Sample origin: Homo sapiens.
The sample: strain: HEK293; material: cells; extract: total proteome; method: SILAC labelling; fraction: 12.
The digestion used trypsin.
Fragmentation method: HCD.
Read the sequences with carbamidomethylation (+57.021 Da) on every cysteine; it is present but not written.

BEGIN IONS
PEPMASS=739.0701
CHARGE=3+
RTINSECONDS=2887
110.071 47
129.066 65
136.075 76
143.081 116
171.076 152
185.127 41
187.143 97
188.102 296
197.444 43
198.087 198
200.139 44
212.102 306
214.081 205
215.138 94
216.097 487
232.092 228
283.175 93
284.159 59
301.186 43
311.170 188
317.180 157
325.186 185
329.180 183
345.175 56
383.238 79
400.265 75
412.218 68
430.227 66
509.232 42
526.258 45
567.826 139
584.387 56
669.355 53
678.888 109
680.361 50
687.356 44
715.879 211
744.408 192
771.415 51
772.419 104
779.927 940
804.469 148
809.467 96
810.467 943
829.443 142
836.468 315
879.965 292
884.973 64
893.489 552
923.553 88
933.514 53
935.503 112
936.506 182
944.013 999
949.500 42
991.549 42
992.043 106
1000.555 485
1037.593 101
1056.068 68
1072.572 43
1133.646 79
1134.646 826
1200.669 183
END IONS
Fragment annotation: {"944.013": "y17^2+", "779.927": "y14^2+", "893.489": "y16^2+", "216.097": "b2", "1000.555": "y18^2+", "836.468": "y15^2+", "188.102": "a2", "198.087": "b2-H2O", "744.408": "y13^2+", "311.170": "b3-H2O", "1200.669": "y11", "329.180": "b3", "804.469": "y7", "935.503": "y17-NH3^2+", "678.888": "y12^2+", "992.043": "y18-NH3^2+", "187.143": "internal TL-CO", "215.138": "internal TL", "383.238": "y3-NH3", "136.075": "imm Y", "400.265": "y3", "412.218": "b4-H2O", "430.227": "b4", "884.973": "y16-NH3^2+", "584.387": "y5", "933.514": "y8", "771.415": "y14-NH3^2+", "526.258": "b5-H2O", "301.186": "a3", "991.549": "y18-H2O^2+", "185.127": "internal IA"}
Plausible peptides:
#1 NTLTNIAMRPGLEGYALPRK, 0.99
Molecular formula: C97H163N29O28S | Share of listed intensity explained: 55% | Backbone bonds with an ion: 12 of 19 | Measured neutral mass: 2214.188 Da